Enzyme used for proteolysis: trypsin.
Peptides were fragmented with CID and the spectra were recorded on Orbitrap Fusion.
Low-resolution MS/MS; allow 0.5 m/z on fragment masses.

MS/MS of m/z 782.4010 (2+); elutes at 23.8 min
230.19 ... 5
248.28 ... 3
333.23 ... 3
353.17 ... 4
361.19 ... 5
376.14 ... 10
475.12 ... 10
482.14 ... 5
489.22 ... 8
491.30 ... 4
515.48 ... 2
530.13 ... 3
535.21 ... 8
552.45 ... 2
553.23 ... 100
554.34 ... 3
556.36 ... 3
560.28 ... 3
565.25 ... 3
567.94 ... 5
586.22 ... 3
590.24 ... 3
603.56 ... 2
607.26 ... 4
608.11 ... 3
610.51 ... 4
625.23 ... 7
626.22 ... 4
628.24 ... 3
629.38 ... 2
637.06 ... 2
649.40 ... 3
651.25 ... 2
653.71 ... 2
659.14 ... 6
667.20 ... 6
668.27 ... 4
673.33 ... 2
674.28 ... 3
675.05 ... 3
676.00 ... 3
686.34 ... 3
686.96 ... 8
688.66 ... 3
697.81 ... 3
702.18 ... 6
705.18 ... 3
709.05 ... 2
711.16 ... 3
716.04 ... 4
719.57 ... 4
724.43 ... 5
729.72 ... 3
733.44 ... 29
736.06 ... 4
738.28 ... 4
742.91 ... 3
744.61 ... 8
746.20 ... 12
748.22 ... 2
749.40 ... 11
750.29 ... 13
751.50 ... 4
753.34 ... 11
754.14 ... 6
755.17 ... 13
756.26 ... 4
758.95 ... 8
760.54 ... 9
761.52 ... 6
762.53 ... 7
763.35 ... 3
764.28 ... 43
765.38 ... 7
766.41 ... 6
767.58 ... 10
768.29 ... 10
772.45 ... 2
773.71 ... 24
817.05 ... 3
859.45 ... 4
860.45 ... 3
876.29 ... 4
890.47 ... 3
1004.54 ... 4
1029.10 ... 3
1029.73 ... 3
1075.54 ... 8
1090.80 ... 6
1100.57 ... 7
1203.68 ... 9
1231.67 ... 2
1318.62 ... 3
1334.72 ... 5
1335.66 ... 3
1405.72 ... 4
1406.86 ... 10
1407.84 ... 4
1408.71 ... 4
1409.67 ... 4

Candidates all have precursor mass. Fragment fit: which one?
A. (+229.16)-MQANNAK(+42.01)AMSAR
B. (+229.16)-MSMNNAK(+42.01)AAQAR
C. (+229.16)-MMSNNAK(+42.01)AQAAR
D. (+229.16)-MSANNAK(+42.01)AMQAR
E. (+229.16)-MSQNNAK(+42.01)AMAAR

Choice A ((+229.16)-MQANNAK(+42.01)AMSAR).

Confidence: very strong
Interpreted peaks: {"b1": 361.19, "b2": 489.22, "y5": 535.21, "b3": 560.28, "b4": 674.28, "a5": 760.54, "precursor-H2O^2": 773.71, "b6": 859.45, "y8": 890.47, "y9": 1004.54, "y10": 1075.54, "b8": 1100.57, "y11": 1203.68, "b9": 1231.67, "b10": 1318.62}